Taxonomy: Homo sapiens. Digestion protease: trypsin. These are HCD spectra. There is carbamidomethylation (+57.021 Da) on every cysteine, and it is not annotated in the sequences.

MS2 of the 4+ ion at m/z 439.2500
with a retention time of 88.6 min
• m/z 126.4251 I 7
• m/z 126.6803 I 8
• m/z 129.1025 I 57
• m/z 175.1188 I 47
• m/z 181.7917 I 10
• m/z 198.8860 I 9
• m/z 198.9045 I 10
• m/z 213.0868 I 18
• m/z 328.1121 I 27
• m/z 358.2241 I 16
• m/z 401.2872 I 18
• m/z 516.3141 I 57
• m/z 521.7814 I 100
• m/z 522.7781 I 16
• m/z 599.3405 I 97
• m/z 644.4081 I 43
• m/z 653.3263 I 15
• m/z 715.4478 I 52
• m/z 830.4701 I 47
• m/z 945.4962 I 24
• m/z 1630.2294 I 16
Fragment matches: y1 = 175.1188 | y3 = 401.2872 | y4 = 516.3141 | y5 = 644.4081 | y6 = 715.4478 | y6^2+ = 358.2241 | y7 = 830.4701 | y8 = 945.4962 | y9^2+ = 521.7814 | b5 = 599.3405 | PD internal = 213.0868 | PDD internal = 328.1121
Ranked matches:
- KLELDIPDDAKDLIR: secure
Elemental formula: C77H132N20O26; Calculated mass: 1752.9622 Da; Share of listed intensity explained: 79%; Cleavages seen: 9 of 14; Protein match: Disks large-associated protein 5 (DLGAP5, Q15398); Location: 454-468; Organism: Homo sapiens; Neutral mass: 1752.971 Da; Residues whose order the peaks leave open: K1-D5